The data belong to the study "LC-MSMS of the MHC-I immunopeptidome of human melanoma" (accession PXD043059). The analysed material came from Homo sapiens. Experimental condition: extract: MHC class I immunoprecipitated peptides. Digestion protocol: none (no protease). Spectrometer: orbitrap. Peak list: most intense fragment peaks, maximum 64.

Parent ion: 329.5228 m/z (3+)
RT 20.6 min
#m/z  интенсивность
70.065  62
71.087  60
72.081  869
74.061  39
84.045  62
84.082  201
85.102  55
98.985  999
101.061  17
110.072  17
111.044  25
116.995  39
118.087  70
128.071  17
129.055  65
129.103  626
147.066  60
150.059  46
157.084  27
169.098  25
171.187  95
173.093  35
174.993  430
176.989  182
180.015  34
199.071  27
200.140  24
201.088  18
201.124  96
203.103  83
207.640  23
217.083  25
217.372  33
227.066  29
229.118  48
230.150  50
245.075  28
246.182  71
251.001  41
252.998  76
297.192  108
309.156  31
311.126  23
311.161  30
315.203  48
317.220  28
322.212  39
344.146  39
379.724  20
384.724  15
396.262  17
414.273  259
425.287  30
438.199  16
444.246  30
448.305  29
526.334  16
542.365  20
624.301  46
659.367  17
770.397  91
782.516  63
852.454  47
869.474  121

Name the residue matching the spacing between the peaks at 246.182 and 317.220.
The gap comes to 71.038. The residue that fits is alanine (A), residue mass 71.037.

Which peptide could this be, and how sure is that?
1. VEDTKPAKV - 0.99

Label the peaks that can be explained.
immonium P	70.065
immonium V	72.081
immonium T	74.061
immonium E-H2O	84.045
immonium K-NH3	84.082
y1	118.087
a2	201.124
y4++	207.640
b2	229.118
y2	246.182
KPA internal	297.192
y3	317.220
y6++	322.212
b3	344.146
y7++	379.724
y4-H2O	396.262
y4	414.273
KPAK internal	425.287
y8++	444.246
y5	542.365
b8-NH3	852.454
b8	869.474

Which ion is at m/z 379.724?
m/z 379.724 = y7++; the last 7 residues (DTKPAKV), charge 2+.

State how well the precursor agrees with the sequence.
Using the theoretical m/z of 329.5221, one obtains an error of +2.2 ppm.

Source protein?
GRAM domain-containing protein 2B (GRAMD2B, Q96HH9), residues 8 to 16.